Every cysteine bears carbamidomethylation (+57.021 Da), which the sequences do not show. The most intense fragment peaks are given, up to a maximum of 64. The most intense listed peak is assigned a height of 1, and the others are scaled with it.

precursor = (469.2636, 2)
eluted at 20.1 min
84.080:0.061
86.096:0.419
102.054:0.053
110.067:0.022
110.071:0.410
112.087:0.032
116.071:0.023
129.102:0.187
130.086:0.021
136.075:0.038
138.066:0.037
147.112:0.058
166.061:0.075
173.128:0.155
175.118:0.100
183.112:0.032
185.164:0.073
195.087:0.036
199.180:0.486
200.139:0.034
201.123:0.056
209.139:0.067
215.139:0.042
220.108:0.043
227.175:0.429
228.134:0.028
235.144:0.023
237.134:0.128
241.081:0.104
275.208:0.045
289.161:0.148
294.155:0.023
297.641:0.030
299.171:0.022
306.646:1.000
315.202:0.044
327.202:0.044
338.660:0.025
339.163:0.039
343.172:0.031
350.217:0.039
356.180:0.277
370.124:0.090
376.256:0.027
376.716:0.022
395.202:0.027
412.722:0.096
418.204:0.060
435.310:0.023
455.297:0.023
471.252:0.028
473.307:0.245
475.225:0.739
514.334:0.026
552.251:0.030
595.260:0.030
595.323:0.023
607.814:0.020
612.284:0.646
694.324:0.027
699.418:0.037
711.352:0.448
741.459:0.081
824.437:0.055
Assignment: ILVHGEGGR
Chance of being right: 99%
Modifications: none | Chemical formula: C40H68N14O12 | Calculated mass: 936.5141 Da | Error: -1.6 ppm | Matched intensity: 74% | Bonds covered: 7 of 8 | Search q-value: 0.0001 | Order not shown by the fragments: none
Peak identities:
306.646 → y6^2+
475.225 → y5
612.284 → y6
199.180 → a2
711.352 → y7
227.175 → b2
86.096 → immonium L/I
110.071 → immonium H
356.180 → y7^2+
289.161 → y3
237.134 → int VH
175.118 → y1
412.722 → y8^2+
209.139 → int VH-CO
418.204 → y4
824.437 → y8
102.054 → immonium E
350.217 → int LVH
195.087 → int HG
112.087 → immonium R-NH3
595.260 → y6-NH3
297.641 → y6-H2O^2+
694.324 → y7-NH3
294.155 → int VHG

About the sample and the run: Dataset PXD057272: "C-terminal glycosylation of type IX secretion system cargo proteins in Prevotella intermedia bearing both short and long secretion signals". The material is from Prevotella intermedia ATCC 25611 = DSM 20706. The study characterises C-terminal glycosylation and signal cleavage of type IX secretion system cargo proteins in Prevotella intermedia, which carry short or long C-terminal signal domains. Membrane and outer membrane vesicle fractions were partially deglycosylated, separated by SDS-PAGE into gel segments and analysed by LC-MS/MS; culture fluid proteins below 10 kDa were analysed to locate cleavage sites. Proteolysis: trypsin. Mass spectrometer used: Orbitrap Fusion Lumos.